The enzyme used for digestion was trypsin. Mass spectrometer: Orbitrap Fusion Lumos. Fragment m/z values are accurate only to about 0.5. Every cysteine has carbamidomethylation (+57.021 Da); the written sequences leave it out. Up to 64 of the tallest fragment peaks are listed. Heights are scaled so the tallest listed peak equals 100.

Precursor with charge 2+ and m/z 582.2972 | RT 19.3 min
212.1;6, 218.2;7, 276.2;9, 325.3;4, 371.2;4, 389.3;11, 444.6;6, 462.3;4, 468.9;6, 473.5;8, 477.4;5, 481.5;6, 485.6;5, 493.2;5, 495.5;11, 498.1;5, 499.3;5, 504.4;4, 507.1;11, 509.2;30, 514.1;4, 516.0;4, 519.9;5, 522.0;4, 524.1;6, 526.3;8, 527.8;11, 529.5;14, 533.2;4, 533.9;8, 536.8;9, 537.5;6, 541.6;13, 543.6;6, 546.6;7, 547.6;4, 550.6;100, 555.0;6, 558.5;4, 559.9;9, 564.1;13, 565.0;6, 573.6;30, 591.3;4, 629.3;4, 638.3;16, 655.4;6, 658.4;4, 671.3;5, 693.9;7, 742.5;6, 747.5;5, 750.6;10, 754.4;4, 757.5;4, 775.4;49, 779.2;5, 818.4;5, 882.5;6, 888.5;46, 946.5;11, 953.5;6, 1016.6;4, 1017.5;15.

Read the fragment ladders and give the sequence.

The precursor's neutral mass is 1162.580 Da, given m/z 582.2972 and charge 2+.

The y-ion series, read from the C-terminus, with a start of 19.018 (water plus a proton):
y2 218.2: +199.2 = maybe A + K/Q; order not shown
y(n) 638.3: +420.1 = a stretch of undetermined residues
y(n) 775.4: +137.1 = H
y(n) 888.5: +113.1 = L/I
y(n) 1016.6: +128.1 = K/Q
Interval from the last y ion to the full peptide (MH+): 147.0 = perhaps F, or M(+15.99)

Here is the b series, read from the N-terminus and starting from a proton (1.007):
b2 276.2: +275.2 = maybe C(+57.02) + D, or F + K/Q, or K/Q + M(+15.99); order not shown
b3 389.3: +113.1 = L/I
b4 526.3: +137.0 = H
b5 655.4: +129.1 = E
b6 818.4: +163.0 = Y
b7 946.5: +128.1 = K/Q
b8 1017.5: +71.0 = A
How far from the last b ion to MH+ minus water? 128.1 = K/Q

These singly charged ions give only part of the sequence: <gap 147.0>(K/Q)LHEY(K/Q)A(K/Q). I and L are not distinguished.

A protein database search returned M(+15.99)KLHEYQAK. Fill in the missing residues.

M(+15.99) accounts for the 147.0 gap (calc. 147.035).
The peptide's calculated mass is 1162.580 Da.

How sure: 0.99
Fragment annotation: 775.4 is y6, 888.5 is y7, 573.6 is precursor-H2O++, 638.3 is y5, 1017.5 is b8, 946.5 is b7, 389.3 is b3, 276.2 is b2, 526.3 is b4, 218.2 is y2, 655.4 is b5, 818.4 is b6, 1016.6 is y8, 371.2 is b3-H2O, 757.5 is y6-H2O